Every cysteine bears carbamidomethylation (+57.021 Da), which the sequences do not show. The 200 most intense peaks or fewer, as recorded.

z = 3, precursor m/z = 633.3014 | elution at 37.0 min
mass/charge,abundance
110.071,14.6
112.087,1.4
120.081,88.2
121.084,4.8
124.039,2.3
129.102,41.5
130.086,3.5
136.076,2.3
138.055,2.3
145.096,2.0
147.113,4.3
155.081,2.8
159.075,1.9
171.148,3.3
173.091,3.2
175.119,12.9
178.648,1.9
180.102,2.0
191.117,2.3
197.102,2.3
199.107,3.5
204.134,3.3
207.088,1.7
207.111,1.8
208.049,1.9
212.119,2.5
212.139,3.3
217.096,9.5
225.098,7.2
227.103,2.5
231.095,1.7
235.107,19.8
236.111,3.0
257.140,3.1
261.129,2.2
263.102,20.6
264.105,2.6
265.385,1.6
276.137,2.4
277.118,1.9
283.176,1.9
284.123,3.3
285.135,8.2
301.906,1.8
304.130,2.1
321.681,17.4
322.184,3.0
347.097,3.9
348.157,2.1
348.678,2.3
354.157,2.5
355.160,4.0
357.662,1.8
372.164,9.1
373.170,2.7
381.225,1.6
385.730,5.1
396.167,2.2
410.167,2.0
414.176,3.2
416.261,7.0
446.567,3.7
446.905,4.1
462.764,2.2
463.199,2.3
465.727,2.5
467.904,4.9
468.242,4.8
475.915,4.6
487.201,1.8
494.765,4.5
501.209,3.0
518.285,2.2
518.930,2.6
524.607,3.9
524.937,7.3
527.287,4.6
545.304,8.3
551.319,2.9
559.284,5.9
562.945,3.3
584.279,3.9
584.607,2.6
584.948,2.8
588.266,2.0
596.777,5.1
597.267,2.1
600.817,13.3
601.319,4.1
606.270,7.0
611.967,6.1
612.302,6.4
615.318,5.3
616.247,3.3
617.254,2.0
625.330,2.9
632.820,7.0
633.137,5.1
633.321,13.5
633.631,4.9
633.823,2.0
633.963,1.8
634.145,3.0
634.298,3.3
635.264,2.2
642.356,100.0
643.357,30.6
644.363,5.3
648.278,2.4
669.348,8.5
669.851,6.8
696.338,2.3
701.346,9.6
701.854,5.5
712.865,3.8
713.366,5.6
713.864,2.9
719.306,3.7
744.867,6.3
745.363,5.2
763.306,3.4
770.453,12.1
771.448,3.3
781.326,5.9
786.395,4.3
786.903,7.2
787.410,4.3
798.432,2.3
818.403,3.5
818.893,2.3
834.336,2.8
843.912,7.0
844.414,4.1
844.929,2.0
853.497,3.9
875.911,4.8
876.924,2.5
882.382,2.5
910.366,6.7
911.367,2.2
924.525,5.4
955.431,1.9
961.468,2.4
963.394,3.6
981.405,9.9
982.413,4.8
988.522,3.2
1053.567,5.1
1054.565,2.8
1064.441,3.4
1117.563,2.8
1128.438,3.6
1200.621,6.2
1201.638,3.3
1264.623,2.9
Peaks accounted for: y1 175.119; y3 416.261; y4 545.304; y5 642.356; y5^2 321.681; y6 770.453; y6^2 385.730; y8 988.522; y8^2 494.765; y9 1117.563; y9^2 559.284; y10 1264.623; y11^2 701.346; y12^2 744.867; y13^2 818.403; y14^2 875.911; y14^3 584.279; b2 263.102; b3 410.167; b6 781.326; b7 910.366; b8 981.405; b9 1128.438; y4-H2O 527.287; y5-NH3 625.330; y8-CH4SO 924.525; y8-CH4SO^2 462.764; y9-CH4SO 1053.567; y11-CH4SO^2 669.348; y12-CH4SO^2 712.865; y13-CH4SO^2 786.395; y14-CH4SO^2 843.912; b5-H2O 616.247; b6-H2O 763.306; b8-H2O 963.394; b9-CH4SO 1064.441; a2 235.107; a7 882.382; parent-CH4SO^3 611.967; internal SH-CO 197.102; internal PE-CO 199.107; internal SH-H2O 207.088; internal SH 225.098; internal PE 227.103; internal HF-CO 257.140; internal M[Oxidation]K 276.137; internal FE 277.118; internal HF 285.135; internal FEA 348.157; internal FSH-H2O 354.157; internal PEQ 355.160; internal FSH 372.164; internal HFE-H2O 396.167; internal HFE 414.176; internal PEQI 468.242; internal SHFE 501.209; Imm-H 110.071; Imm-R-NH3 112.087; Imm-F 120.081; Imm-F 13C 121.084; a2 13C 236.111; b2 13C 264.105; y5^2 13C 322.184; internal FSH 13C 373.170; parent-CH4SO^3 13C 612.302; b5-H2O 13C 617.254; y5 13C 643.357; y5 13C2 644.363; y11-CH4SO^2 13C 669.851; y11^2 13C 701.854; y12-CH4SO^2 13C 713.366; y12-CH4SO^2 13C2 713.864; y12^2 13C 745.363; y13-CH4SO^2 13C 786.903; y13-CH4SO^2 13C2 787.410; y14-CH4SO^2 13C 844.414; b7 13C 911.367; b8 13C 982.413; y9-CH4SO 13C 1054.565
Putative peptide: FDFSHFEAM[Oxidation]KPEQIR
How sure: very high, 99%
Monoisotopic mass: 1896.8829 Da
Precursor mass error: -0.3 ppm
Matched intensity: 68%
Bond coverage: 13 of 14
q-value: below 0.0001

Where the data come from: enzyme=trypsin. Spectra were recorded on Q Exactive using HCD fragmentation.